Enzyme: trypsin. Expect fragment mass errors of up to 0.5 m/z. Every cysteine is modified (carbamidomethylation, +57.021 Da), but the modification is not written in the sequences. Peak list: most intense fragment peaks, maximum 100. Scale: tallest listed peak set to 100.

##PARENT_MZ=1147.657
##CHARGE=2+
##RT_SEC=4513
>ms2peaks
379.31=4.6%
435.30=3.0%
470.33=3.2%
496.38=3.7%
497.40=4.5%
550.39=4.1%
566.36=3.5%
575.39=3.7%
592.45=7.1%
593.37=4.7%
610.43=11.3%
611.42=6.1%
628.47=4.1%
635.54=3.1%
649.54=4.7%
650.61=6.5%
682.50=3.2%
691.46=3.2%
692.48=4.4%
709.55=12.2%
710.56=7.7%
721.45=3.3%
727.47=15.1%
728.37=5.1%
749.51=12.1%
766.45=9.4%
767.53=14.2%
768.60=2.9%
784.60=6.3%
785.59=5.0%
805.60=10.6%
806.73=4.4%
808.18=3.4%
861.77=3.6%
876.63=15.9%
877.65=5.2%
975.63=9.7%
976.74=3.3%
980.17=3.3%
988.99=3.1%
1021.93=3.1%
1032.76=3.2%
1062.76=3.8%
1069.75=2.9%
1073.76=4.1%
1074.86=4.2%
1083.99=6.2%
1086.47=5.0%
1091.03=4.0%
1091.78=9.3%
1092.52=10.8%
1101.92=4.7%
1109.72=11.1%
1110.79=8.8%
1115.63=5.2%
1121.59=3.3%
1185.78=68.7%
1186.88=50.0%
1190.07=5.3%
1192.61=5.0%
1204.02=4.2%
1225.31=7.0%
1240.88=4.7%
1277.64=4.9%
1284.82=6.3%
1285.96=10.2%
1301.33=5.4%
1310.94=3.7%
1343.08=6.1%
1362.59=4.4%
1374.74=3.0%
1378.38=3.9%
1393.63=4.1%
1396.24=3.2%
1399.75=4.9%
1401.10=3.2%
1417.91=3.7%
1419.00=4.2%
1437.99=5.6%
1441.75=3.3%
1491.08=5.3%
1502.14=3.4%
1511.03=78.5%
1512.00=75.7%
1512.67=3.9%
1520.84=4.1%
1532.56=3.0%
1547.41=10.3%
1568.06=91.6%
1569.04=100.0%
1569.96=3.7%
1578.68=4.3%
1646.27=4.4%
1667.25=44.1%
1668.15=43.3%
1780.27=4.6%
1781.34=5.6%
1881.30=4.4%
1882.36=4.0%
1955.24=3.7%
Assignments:
| m/z | ion |
|---|---|
| 1569.04 | y(15) 13C |
| 1568.06 | y(15) |
| 1511.03 | y(14) |
| 1512.00 | y(14) 13C |
| 1185.78 | y(11) |
| 1186.88 | y(11) 13C |
| 1667.25 | y(16) |
| 1668.15 | y(16) 13C |
| 876.63 | y(8) |
| 727.47 | b(7) |
| 767.53 | b(8)-NH3 |
| 709.55 | b(7)-H2O |
| 610.43 | b(6)-H2O |
| 1109.72 | b(11) |
| 805.60 | y(7) |
| 975.63 | y(9) |
| 766.45 | b(8)-H2O |
| 1091.78 | b(11)-H2O |
| 1110.79 | b(11) 13C |
| 1284.82 | y(12) |
| 784.60 | b(8) |
| 1781.34 | y(17) 13C |
| 877.65 | y(8) 13C |
| 728.37 | b(7) 13C |
| 649.54 | y(5) |
| 1780.27 | y(17) |
| 497.40 | b(5)-H2O |
| 1881.30 | y(18) |
| 806.73 | y(7) 13C |
| 1419.00 | b(14) |
| 550.39 | y(4) |
| 628.47 | b(6) |
| 1882.36 | y(18) 13C |
| 1955.24 | b(20)-H2O |
| 976.74 | y(9) 13C |
| 435.30 | y(3) |
| 768.60 | b(8)-NH3 13C |
Hits:
- NVSLTIVGPEVPLVAGVVDLFR (confidence 0.99)
Modifications: none
Monoisotopic mass: 2293.3046 Da
Matched intensity: 72%
Bond coverage: 13 of 21
Precursor neutral mass: 2293.299 Da
Residues whose order the peaks leave open: N1-L4, P9-E10, P12-L13, G16-V17, L20-R22